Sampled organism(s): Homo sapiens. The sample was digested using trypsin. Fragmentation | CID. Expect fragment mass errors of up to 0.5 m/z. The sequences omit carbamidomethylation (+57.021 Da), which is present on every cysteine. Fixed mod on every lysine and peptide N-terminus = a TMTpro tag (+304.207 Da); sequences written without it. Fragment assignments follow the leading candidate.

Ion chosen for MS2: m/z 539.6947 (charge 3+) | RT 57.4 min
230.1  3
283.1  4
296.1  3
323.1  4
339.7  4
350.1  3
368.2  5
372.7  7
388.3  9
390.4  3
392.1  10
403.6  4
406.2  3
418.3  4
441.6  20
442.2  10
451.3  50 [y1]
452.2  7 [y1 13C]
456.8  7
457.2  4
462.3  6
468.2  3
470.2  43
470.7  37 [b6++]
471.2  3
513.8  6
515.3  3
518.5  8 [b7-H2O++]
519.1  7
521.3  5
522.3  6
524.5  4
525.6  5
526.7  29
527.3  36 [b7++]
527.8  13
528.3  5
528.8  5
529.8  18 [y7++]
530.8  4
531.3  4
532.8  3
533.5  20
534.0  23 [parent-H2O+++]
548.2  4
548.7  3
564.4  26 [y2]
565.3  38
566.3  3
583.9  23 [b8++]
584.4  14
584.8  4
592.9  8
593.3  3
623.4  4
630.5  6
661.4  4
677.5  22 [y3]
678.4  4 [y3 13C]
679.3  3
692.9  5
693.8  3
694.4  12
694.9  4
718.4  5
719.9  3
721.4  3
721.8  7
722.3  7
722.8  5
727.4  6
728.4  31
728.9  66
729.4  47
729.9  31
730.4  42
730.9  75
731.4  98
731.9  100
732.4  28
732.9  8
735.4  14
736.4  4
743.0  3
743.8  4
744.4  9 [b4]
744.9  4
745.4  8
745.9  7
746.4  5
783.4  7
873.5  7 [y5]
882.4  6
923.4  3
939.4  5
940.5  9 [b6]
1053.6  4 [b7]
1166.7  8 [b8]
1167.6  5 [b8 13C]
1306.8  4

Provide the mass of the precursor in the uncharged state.
A neutral mass of 1616.062 Da follows from (m/z − 1.00728) × 3.

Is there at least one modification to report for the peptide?
No, nothing to report.

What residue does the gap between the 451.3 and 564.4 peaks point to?
A gap of 113.1 fits leucine or isoleucine (L/I), residue mass 113.1.

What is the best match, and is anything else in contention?
RVPSPVLIK
Match confidence: 0.95

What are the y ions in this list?
y1, y2, y3, y5 and y7.

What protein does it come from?
RRP12-like protein (RRP12, Q5JTH9), residues 177 to 185.

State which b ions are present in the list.
b4, b6, b7 and b8.